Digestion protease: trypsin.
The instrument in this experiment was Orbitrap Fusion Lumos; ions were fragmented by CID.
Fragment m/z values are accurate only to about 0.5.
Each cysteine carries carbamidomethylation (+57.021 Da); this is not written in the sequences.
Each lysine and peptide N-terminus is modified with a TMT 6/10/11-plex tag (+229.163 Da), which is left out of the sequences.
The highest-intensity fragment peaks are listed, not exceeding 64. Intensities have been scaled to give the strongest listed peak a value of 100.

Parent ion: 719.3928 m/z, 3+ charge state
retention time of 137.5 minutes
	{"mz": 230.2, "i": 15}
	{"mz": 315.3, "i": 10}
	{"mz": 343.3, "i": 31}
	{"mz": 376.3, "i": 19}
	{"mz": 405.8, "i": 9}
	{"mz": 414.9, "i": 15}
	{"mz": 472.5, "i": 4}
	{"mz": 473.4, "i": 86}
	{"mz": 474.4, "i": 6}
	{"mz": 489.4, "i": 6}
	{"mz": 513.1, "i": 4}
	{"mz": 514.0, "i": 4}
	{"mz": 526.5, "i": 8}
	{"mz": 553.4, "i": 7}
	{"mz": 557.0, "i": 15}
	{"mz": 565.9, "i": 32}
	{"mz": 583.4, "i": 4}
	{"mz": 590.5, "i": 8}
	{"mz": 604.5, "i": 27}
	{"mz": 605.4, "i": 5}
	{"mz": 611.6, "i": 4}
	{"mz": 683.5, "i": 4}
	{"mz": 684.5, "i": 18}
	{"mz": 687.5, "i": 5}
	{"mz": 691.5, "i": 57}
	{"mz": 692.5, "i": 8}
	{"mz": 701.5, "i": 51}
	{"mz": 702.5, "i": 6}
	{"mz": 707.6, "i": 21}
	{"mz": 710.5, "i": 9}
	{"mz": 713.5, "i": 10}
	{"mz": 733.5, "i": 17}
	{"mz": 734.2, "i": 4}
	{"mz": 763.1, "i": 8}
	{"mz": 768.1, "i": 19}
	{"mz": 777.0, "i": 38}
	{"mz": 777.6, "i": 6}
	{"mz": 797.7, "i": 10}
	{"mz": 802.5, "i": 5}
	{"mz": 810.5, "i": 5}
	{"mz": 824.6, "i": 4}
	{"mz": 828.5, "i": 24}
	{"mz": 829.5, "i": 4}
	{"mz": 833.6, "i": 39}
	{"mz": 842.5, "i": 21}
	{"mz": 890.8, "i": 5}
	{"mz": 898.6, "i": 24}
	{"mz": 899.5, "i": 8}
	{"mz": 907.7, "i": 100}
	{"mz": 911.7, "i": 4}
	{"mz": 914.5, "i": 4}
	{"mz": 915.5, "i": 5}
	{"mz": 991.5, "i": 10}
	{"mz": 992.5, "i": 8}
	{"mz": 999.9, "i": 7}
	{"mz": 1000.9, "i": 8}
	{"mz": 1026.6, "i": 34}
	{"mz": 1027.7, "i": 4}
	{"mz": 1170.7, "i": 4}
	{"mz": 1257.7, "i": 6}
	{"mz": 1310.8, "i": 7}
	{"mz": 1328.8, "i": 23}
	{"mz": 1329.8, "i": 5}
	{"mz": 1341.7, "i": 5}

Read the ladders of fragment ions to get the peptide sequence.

The precursor sits at m/z 719.3928 with charge 3+, so the neutral mass is 2155.157 Da.

y ladder, read from the C-terminal end, beginning with water plus a proton (19.018):
y1 376.3: +357.3 = K(+229.16)
y2 473.4: +97.1 = P
y3 604.5: +131.1 = M
y4 691.5: +87.0 = S
y5 828.5: +137.0 = H
y6 899.5: +71.0 = A
Last y ion to whole peptide (MH+): 1256.7 = a stretch of undetermined residues

b ladder, read from the N-terminal end, beginning with a proton (1.007):
b1 343.3: +342.3 = L/I with the terminal +229.16
b3 553.4: +210.1 = a gap consistent with L/I + P
b4 684.5: +131.1 = M
b5 797.7: +113.2 = L/I
b6 911.7: +114.0 = N
b7 1026.6: +114.9 = D
b9 1170.7: +144.1 = a gap consistent with G + S
b10 1257.7: +87.0 = S
b11 1328.8: +71.1 = A

Putting the steps together: L[gap 210.1]MLND[gap 144.1]SAHSMPK. This is not a full sequence. Read L as L or I.

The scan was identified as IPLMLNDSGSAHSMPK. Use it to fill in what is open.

210.1 Da is PL, whose residues add up to 210.137.
144.1 Da is SG, whose residues add up to 144.053.
The whole peptide comes to 2155.154 Da, against 2155.157 measured.

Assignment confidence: secure, 99%
Peak assignments: 315.3 a1; 343.3 b1; 376.3 y1; 414.9 y5²⁺; 473.4 y2; 474.4 y2 isotope; 553.4 b3; 557.0 y9-H2O²⁺; 565.9 y9²⁺; 604.5 y3; 605.4 y3 isotope; 684.5 b4; 691.5 y4; 692.5 y4 isotope; 713.5 parent-H2O³⁺; 733.5 b12²⁺; 768.1 b13-H2O²⁺; 777.0 b13²⁺; 797.7 b5; 802.5 y13²⁺; 810.5 y5-H2O; 828.5 y5; 829.5 y5 isotope; 833.6 b14-H2O²⁺; 842.5 b14²⁺; 898.6 y15-H2O²⁺; 899.5 y6; 907.7 y15²⁺; 911.7 b6; 1026.6 b7; 1027.7 b7 isotope; 1170.7 b9; 1257.7 b10; 1310.8 b11-H2O; 1328.8 b11; 1329.8 b11 isotope; 1341.7 y11-H2O